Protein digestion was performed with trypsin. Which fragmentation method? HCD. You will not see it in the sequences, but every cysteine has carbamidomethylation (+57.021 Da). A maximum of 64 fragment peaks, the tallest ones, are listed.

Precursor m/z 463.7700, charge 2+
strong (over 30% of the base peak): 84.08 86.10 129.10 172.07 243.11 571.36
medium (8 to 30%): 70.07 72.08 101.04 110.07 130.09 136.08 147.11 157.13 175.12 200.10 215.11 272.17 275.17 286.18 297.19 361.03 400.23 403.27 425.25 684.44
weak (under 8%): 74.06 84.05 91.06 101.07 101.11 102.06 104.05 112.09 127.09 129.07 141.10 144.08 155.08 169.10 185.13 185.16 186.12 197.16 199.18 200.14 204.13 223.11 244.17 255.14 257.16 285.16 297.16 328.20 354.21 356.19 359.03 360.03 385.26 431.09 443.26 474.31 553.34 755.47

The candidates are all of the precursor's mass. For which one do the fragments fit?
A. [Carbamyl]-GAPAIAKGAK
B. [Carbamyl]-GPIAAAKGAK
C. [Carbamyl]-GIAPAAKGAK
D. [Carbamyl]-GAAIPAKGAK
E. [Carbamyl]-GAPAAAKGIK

[Carbamyl]-GAAIPAKGAK, choice D. Matched b and y ions per candidate: 7 for A, 5 for B, 6 for C, 12 for D and 4 for E.

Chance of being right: 0.90
Peak annotations:
- 70.07: imm P
- 84.08: imm K-NH3
- 86.10: imm L/I
- 101.04: b1
- 101.07: int. GA-CO
- 101.11: imm K
- 129.07: int. GA
- 129.10: y1-H2O
- 130.09: y1-NH3
- 141.10: int. PA-CO
- 144.08: a2
- 147.11: y1
- 157.13: int. AI-CO
- 169.10: int. PA
- 172.07: b2
- 185.13: int. AI
- 186.12: int. KG
- 200.14: y2-H2O
- 215.11: a3
- 243.11: b3
- 257.16: y3-H2O
- 275.17: y3
- 286.18: y6++
- 297.19: int. PAK
- 328.20: a4
- 354.21: int. PAKG
- 356.19: b4
- 385.26: y4-H2O
- 403.27: y4
- 425.25: int. PAKGA
- 474.31: y5
- 571.36: y6
- 684.44: y7
- 755.47: y8